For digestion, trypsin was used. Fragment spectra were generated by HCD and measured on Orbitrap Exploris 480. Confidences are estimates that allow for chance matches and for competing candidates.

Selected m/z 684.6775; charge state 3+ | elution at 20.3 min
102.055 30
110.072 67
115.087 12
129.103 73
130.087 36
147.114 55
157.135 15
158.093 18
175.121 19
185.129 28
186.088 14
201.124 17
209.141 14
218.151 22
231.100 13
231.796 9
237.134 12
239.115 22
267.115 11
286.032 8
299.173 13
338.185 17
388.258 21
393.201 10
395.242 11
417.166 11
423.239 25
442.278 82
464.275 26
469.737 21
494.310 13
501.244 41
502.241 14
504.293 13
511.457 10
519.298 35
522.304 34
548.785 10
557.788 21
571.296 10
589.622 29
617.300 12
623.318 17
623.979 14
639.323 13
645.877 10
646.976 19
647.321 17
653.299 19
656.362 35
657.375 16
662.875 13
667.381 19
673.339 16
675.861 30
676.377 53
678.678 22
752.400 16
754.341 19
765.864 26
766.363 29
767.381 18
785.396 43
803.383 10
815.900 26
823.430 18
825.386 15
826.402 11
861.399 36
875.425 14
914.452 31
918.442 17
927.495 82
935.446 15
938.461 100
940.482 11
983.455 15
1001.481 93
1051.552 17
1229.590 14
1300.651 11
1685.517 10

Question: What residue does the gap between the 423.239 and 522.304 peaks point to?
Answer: Gap: 99.065 | Match: valine (V) | Residue mass: 99.068

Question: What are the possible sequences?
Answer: IATHVTEADISEEHMGLAK (confidence 99%)

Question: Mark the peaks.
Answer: 102.055 immonium E | 110.072 immonium H | 129.103 y1-H2O+ | 130.087 y1-NH3+ | 147.114 y1+ | 157.135 a2+ | 185.129 b2+ | 201.124 y2-NH3+ | 209.141 internal HV-CO | 218.151 y2+ | 231.100 internal TE | 237.134 internal HV | 239.115 internal TH | 338.185 internal THV | 388.258 y4+ | 393.201 y7++ | 395.242 a4+ | 417.166 internal TEAD | 423.239 b4+ | 469.737 b9++ | 494.310 a5+ | 501.244 y9++ | 504.293 b5-H2O+ | 519.298 y5+ | 522.304 b5+ | 548.785 y10-H2O++ | 557.788 y10++ | 589.622 y16+++ | 639.323 y6-NH3+ | 656.362 y6+ | 678.678 parent-H2O+++ | 752.400 b7+ | 765.864 y14++ | 766.363 y14++ isotope | 767.381 y7-H2O+ | 785.396 y7+ | 823.430 b8+ | 861.399 b16++ | 875.425 y16-NH3++ | 914.452 y8+ | 938.461 b9+ | 983.455 y9-H2O+ | 1001.481 y9+ | 1051.552 b10+ | 1229.590 y11+